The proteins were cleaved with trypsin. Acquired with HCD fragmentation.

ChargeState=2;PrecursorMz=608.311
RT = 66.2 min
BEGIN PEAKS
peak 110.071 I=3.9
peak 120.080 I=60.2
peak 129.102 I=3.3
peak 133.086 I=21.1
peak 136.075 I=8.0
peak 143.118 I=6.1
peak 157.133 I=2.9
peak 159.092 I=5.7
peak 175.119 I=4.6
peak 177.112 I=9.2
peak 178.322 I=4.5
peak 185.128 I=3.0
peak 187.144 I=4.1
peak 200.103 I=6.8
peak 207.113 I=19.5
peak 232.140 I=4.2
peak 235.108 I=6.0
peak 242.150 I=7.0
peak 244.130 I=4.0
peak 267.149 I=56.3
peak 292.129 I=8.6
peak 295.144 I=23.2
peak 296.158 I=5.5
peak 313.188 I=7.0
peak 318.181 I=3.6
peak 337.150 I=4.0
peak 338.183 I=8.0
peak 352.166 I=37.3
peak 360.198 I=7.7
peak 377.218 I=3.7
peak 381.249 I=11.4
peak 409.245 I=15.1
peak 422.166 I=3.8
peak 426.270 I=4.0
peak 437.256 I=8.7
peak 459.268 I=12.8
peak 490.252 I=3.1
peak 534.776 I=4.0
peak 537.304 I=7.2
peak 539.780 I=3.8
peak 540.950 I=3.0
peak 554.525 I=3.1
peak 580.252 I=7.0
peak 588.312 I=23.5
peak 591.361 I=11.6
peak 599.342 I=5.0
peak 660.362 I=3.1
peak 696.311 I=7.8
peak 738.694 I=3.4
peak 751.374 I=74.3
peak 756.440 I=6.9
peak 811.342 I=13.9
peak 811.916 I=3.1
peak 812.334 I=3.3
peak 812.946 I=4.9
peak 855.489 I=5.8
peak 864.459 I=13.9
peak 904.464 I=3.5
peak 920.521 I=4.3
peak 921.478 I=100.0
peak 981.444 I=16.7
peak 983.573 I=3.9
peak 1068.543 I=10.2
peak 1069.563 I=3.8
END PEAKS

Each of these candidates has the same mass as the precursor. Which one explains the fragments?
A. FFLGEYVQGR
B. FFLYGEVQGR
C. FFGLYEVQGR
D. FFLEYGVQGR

Choose C, FFGLYEVQGR.

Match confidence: high
Fragment ions:
imm. F	120.080
imm. Y	136.075
y1	175.119
y2	232.140
a2	267.149
b2	295.144
internal-FGL	318.181
b3	352.166
y3	360.198
y4	459.268
y9^2+	534.776
y5	588.312
y6	751.374
y7	864.459
y8	921.478
y9	1068.543